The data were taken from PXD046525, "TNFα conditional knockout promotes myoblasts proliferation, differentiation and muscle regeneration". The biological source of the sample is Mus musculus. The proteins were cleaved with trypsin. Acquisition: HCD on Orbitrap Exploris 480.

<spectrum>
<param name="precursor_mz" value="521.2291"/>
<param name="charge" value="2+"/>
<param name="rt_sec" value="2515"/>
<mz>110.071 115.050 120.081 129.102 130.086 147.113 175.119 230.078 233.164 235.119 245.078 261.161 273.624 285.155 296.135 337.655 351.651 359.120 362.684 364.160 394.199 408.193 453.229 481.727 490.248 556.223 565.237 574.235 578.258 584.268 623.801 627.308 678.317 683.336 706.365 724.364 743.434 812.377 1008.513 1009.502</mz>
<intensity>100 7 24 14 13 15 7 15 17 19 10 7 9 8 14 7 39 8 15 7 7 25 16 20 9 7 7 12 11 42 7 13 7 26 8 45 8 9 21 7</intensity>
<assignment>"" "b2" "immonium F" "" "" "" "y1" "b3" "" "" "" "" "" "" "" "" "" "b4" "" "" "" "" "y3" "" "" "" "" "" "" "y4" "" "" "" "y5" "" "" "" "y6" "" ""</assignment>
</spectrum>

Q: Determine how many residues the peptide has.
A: Number of residues: 9.

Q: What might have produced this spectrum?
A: GGDEVMFMR
Reliability: 0.99
Probable co-eluting peptide: HPDSHQLFIGNLPHEVDK, 4+, precursor 521.52. Ions: y1 = 147.113; b2 = 235.119; y4 = 490.248; b5 = 574.235; y5 = 627.308; y6 = 724.364; y9 = 1008.513